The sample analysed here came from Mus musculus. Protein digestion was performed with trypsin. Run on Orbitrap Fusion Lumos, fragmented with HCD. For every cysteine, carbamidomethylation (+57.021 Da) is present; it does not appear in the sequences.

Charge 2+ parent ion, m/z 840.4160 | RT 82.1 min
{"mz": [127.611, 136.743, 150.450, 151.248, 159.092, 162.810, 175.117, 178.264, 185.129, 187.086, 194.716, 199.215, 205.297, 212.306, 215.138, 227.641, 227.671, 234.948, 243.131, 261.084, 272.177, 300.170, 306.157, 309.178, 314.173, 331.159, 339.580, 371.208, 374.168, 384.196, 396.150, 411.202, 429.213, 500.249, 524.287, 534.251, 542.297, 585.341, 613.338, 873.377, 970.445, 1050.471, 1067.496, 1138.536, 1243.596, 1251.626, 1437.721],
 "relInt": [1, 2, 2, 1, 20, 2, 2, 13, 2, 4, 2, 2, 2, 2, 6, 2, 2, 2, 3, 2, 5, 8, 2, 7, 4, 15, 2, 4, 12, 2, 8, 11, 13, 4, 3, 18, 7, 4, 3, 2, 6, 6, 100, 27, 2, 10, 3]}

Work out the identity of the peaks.
y1 +R at 175.117, y2 +M at 306.157, y6 at 873.377, y7 +P at 970.445, y8 +P at 1067.496, y8 2+ at 534.251, y9 +A at 1138.536, y10 +L at 1251.626, y11 +W at 1437.721, b2 +EI at 243.131, b3 +W at 429.213, b4 +L at 542.297, b5 +A at 613.338, y8-NH3 at 1050.471, b3-H2O at 411.202, b4-H2O at 524.287, a2 at 215.138, a5 at 585.341, internal-LA at 185.129, internal-IW-CO at 272.177, internal-IW at 300.170, internal-WLA at 371.208, immonium W at 159.092

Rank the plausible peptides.
- EIWLAPPQFYEMR	99%

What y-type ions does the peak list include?
y1, y2, y6, y7, y8, y9, y10 and y11.

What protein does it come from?
Acyl-coenzyme A diphosphatase NUDT19 (Nudt19, P11930), residues 232 to 244.

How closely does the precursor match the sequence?
Calc. m/z 840.4162, error -0.2 ppm.

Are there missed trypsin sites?
Missed sites: 0.